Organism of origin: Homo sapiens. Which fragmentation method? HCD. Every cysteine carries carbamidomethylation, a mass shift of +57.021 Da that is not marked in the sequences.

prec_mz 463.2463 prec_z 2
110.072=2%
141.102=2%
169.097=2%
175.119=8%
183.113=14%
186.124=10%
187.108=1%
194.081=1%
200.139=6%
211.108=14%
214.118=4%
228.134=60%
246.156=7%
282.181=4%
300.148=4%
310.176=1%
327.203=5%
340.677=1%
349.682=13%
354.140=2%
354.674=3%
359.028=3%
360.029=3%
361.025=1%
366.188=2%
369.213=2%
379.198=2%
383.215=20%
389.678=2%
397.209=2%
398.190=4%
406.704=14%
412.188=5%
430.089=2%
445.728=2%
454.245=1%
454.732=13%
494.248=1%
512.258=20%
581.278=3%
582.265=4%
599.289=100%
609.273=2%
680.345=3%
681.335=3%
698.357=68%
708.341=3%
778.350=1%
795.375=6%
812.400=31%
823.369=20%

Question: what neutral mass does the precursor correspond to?
By the relation M = (m/z − 1.00728) × 2, M is 924.478 Da.

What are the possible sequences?
LNVSEHAR
Estimated probability: 99%

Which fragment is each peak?
immonium H = 110.072, internal VS-H2O = 169.097, y1 = 175.119, internal NV-CO = 186.124, internal VS = 187.108, a2 = 200.139, b2-NH3 = 211.108, internal NV = 214.118, b2 = 228.134, y2 = 246.156, y5++ = 300.148, b3-NH3 = 310.176, b3 = 327.203, y6++ = 349.682, internal SEH = 354.140, y3-NH3 = 366.188, y3 = 383.215, b4-NH3 = 397.209, y7-NH3++ = 398.190, y7++ = 406.704, parent-H2O++ = 454.245, parent-NH3++ = 454.732, y4-H2O = 494.248, y4 = 512.258, y5-H2O = 581.278, y5-NH3 = 582.265, y5 = 599.289, y6-NH3 = 681.335, y6 = 698.357, y7-NH3 = 795.375, y7 = 812.400

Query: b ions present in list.
b2 and b3.

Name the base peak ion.
Peak at m/z 599.289, assigned y5: the last 5 residues (SEHAR), charge 1+.